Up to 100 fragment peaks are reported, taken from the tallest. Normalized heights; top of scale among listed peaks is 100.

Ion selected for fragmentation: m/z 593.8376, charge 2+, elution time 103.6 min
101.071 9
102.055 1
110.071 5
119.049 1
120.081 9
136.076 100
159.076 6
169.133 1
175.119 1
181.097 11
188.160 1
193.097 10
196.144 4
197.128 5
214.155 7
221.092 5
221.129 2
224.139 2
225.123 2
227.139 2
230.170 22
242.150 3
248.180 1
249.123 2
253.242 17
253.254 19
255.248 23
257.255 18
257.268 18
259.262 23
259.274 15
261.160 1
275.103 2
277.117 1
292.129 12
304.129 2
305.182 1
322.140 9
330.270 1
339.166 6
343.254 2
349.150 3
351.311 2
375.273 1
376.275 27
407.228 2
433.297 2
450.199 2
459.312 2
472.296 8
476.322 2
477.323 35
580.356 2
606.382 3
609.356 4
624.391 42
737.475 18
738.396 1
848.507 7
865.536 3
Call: TGYQLFTK(+229.16)
Estimated confidence: very high, 99%
Other candidates: none found
PTMs: a TMT 6/10/11-plex tag on K8; Molecular formula: C53[13C]4H88N11[15N]O15; Calculated mass: 1185.6597 Da; Precursor error: +0.8 ppm; Bonds covered: 6 of 7; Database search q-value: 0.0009; Organism: Mytilus galloprovincialis; Measured neutral mass: 1185.661 Da; Residues whose order the peaks leave open: T1-G2
Fragment annotation:
m/z 376.275: y1+
m/z 477.323: y2+
m/z 624.391: y3+
m/z 737.475: y4+
m/z 865.536: y5+
m/z 159.076: b2+
m/z 322.140: b3+
m/z 450.199: b4+
m/z 459.312: y2-H2O+
m/z 606.382: y3-H2O+
m/z 848.507: y5-NH3+
m/z 304.129: b3-H2O+
m/z 193.097: int GY-CO
m/z 214.155: int QL-CO
m/z 221.092: int GY
m/z 221.129: int FT-CO
m/z 242.150: int QL
m/z 249.123: int FT
m/z 261.160: int LF
m/z 292.129: int YQ
m/z 349.150: int GYQ
m/z 101.071: Q immonium
m/z 120.081: F immonium
m/z 136.076: Y immonium
m/z 230.170: cleaved tag

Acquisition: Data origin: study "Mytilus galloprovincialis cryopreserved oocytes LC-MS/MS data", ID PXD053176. The sample was obtained from Mytilus galloprovincialis. Experimental condition: material: oocytes; multiplexed conditions: seawater control, DMSO 1.5 M, ethylene glycol 1.5 M, each cryoprotectant with flash freezing or monitored slow freezing; fraction: 4. Cleaved with trypsin. What were the spectra measured on? LTQ Orbitrap Elite.